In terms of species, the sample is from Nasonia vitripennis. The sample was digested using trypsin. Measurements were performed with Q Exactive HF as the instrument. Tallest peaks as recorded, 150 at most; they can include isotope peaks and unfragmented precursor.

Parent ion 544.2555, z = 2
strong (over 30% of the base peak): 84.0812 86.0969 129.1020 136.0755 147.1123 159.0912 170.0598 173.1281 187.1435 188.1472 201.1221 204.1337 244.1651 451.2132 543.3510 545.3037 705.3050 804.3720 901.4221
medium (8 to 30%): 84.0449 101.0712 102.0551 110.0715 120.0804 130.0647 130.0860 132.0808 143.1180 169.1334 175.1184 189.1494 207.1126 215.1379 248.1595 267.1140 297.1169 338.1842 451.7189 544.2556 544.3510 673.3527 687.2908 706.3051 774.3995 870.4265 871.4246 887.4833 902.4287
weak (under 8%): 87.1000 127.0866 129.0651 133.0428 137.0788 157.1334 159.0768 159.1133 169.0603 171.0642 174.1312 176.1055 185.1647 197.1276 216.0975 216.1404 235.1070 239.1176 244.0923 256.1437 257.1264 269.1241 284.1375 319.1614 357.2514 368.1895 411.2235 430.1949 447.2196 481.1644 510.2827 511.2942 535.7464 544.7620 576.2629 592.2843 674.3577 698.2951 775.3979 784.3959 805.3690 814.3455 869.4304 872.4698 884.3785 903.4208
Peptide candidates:
* WPVEEQDGK: almost certain
PTMs: none
Calculated monoisotopic mass: 1086.4982 Da
Error: -1.6 ppm
Matched intensity: 36%
Cleavages seen: 8 of 8
Precursor neutral mass: 1086.496 Da
Residues the ladder does not order: none
Peak identities: imm E-H2O = 84.0449, imm K-NH3 = 84.0812, imm Q = 101.0712, imm E = 102.0551, y1-H2O = 129.1020, y1-NH3 = 130.0860, y1 = 147.1123, imm W = 159.0912, y2 = 204.1337, a2 = 256.1437, b2 = 284.1375, y3 = 319.1614, y4-NH3 = 430.1949, y4 = 447.2196, y8++ = 451.2132, y8++ iso1 = 451.7189, parent-NH3++ = 535.7464, parent++ = 544.2556, parent++ iso1 = 544.7620, y5 = 576.2629, y6-H2O = 687.2908, int. PVEEQD = 698.2951, y6 = 705.3050, y6 iso1 = 706.3051, y7 = 804.3720, y7 iso1 = 805.3690, b7 = 884.3785, y8 = 901.4221, y8 iso1 = 902.4287